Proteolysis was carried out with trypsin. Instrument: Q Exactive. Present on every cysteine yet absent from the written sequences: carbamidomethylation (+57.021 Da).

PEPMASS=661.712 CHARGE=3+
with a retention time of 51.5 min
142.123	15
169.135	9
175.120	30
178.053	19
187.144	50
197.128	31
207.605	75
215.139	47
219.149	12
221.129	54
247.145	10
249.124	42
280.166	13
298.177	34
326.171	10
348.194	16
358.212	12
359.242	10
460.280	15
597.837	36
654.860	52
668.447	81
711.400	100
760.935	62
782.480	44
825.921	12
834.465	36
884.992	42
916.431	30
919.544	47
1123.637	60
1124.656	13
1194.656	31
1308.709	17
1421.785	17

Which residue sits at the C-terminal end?
Arginine, written R.

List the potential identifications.
- LTTFVLNAGFHNPVLLAR 99%

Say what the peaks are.
ion	m/z
y1	175.120
a2	187.144
b2-H2O	197.128
b2	215.139
int. FV-CO	219.149
int. TF-CO	221.129
int. FV	247.145
int. TF	249.124
b3-H2O	298.177
y3	359.242
y8^2	460.280
y11^2	597.837
y12^2	654.860
y6	668.447
y13^2	711.400
y14^2	760.935
y7	782.480
y15^2	834.465
y16^2	884.992
y8	919.544
y10	1123.637
y11	1194.656
y12	1308.709
y13	1421.785

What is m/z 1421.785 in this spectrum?
At m/z 1421.785: y13, corresponding to the last 13 residues (LNAGFHNPVLLAR), charge 1+.

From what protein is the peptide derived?
Flavin-dependent oxidoreductase (RAM_03285, A0A9R0U621), residues 65 to 82.